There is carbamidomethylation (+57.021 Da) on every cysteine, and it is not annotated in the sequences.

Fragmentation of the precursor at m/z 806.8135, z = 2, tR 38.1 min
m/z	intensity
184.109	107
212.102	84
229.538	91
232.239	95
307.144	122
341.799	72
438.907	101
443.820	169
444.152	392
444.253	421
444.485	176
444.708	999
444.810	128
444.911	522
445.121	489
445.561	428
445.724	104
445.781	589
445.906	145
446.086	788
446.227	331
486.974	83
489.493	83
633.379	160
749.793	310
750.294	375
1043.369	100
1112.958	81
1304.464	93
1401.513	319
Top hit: NPPNFCEM(+15.99)DGQCK
Assignment confidence: highly likely, 85%
Modifications: oxidation on M8
Formula: C64H97N19O24S3
Monoisotopic mass: 1611.6116 Da
Share of listed intensity explained: 19%
Bond coverage: 5 of 12
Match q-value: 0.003
Protein match: Antileukoproteinase (SLPI, P03973)
Taxon: Homo sapiens
Residues the ladder does not order: N4-F5, C6-Q11, C12-K13
Annotation: 184.109: a2, 212.102: b2, 307.144: y2, 749.793: y12(2+), 750.294: y12(2+) M+1, 1043.369: y8, 1304.464: y10, 1401.513: y11

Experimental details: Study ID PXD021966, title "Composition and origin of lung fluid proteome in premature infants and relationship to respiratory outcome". organism=Homo sapiens. Recorded for this sample: material: tracheal aspirate; clinical group: intubated premature infant with lung injury. Peptides were produced with trypsin as the protease. How were the spectra acquired? On Q Exactive, using HCD.